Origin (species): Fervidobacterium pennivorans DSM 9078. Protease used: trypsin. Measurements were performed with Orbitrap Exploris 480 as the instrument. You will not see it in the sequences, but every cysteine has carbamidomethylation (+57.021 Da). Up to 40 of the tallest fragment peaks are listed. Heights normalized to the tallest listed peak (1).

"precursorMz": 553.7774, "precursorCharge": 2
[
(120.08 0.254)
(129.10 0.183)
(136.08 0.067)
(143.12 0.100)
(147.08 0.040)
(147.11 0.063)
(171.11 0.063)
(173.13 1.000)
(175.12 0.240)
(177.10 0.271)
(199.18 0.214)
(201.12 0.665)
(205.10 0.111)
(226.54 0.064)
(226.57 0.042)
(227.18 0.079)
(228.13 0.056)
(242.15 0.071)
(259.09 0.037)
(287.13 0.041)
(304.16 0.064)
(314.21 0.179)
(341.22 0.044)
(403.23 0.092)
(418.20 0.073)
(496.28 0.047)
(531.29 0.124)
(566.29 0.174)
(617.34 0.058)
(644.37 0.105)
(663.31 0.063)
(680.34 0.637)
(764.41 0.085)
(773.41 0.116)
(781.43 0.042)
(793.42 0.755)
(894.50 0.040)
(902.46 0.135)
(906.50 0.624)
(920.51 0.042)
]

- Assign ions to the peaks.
  175.12 → y1 +R
304.16 → y2 +E
418.20 → y3 +N
531.29 → y4 +L
644.37 → y5 +L
773.41 → y6 +E
902.46 → y7 +E
205.10 → b2 +GF
287.13 → y2-17
177.10 → a2
120.08 → imm(F)

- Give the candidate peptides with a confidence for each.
  GFEELLNER - near certain
Probable second peptide in the scan: GIAVFGLGNTR (2+, m/z 552.81): b2 171.11, b3 242.15, b4 341.22, y6 617.34, y7 764.41